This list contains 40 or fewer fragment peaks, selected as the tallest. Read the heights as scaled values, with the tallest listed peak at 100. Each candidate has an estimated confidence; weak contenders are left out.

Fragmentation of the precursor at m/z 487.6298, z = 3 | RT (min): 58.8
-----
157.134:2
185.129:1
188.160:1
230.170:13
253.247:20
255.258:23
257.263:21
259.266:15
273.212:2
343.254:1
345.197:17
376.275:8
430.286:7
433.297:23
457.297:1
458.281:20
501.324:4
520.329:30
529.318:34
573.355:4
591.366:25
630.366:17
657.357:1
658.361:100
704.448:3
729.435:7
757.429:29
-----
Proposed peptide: (+229.16)-DIAEVIASGK(+229.16) (99%)
Modifications: a TMT 6/10/11-plex tag on the N-terminus and a TMT 6/10/11-plex tag on K10 | Elemental formula: C59[13C]8H115N13[15N]2O20 | Theoretical neutral mass: 1459.8652 Da | Error: +1.6 ppm | Explained intensity: 80% | Bonds covered: 9 of 9 | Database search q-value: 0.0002 | Protein's organism: Pisum sativum | Measured neutral mass: 1459.868 Da
Matched peaks:
157.134,internal IA-CO
185.129,internal IA
230.170,intact tag
345.197,b1
376.275,y1
430.286,a2
433.297,y2
458.281,b2
501.324,a3
520.329,y3
529.318,b3
573.355,y4-H2O
591.366,y4
630.366,a4
658.361,b4
704.448,y5
729.435,a5
757.429,b5

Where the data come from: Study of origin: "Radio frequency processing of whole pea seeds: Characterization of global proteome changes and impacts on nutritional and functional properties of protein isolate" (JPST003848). The sample was obtained from Lathyrus oleraceus subsp. oleraceus. Sample details: material: seed protein isolate. Digest: trypsin. MS/MS acquired on Q Exactive.